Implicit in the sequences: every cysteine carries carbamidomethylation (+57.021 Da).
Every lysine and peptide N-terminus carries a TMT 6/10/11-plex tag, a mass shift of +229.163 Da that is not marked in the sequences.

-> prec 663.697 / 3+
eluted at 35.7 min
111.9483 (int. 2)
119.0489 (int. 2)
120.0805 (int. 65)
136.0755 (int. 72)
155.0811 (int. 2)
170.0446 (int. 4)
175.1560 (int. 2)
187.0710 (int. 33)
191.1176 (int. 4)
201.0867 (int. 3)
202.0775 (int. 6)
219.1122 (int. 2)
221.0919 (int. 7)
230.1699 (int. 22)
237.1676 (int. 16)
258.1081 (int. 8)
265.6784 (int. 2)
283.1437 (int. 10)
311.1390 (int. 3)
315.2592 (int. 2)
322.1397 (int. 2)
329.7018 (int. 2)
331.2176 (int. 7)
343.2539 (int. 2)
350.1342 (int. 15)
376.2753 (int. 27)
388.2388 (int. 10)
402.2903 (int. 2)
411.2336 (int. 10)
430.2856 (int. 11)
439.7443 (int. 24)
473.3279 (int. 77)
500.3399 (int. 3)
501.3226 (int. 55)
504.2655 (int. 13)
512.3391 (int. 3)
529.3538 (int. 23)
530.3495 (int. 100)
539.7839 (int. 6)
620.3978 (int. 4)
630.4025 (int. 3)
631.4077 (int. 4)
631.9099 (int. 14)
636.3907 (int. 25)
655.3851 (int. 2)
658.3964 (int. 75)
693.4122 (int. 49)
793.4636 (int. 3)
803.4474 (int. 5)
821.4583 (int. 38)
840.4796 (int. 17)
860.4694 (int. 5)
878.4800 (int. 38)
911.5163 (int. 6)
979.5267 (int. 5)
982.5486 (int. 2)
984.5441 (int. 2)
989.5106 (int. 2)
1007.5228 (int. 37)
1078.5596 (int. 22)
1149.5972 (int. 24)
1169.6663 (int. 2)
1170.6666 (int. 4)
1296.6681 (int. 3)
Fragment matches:
m/z 120.0805: immonium F
m/z 136.0755: immonium Y
m/z 155.0811: int(GP)
m/z 187.0710: int(GE)
m/z 191.1176: int(AF-CO)
m/z 201.0867: int(EA)
m/z 219.1122: int(AF)
m/z 221.0919: int(YG)
m/z 230.1699: intact tag
m/z 237.1676: y2²⁺
m/z 258.1081: int(GEA)
m/z 265.6784: y3²⁺
m/z 283.1437: int(FY-CO)
m/z 311.1390: int(FY)
m/z 331.2176: b1
m/z 350.1342: int(EYG)
m/z 376.2753: y1
m/z 402.2903: a2
m/z 430.2856: b2
m/z 473.3279: y2
m/z 512.3391: y3-H2O
m/z 529.3538: b3
m/z 530.3495: y3
m/z 630.4025: a4
m/z 658.3964: b4
m/z 693.4122: y4
m/z 793.4636: a5
m/z 803.4474: b5-H2O
m/z 821.4583: b5
m/z 840.4796: y5
m/z 860.4694: b6-H2O
m/z 878.4800: b6
m/z 911.5163: y6
m/z 979.5267: a7
m/z 982.5486: y7
m/z 989.5106: b7-H2O
m/z 1007.5228: b7
m/z 1078.5596: b8
m/z 1149.5972: b9
m/z 1296.6681: b10
Leading candidate: TVVEYGEAAFYGPK
Posterior probability: 99%
Modified residues: only the fixed ones
Intensity explained: 81%
Bond coverage: 13 of 13
Protein: Threonine--tRNA ligase (thrS, A0A411DN11)
Residues: 457-470
Neutral mass: 1988.069 Da

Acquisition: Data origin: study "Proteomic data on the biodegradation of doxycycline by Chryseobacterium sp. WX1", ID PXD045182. The sample was sourced from Chryseobacterium sp. P567. Recorded for this sample: strain: WX1; material: cells; time: 24 h; medium: doxycycline degradation medium. Cleaved with trypsin. MS2 spectra: HCD, acquired on Orbitrap Exploris 480.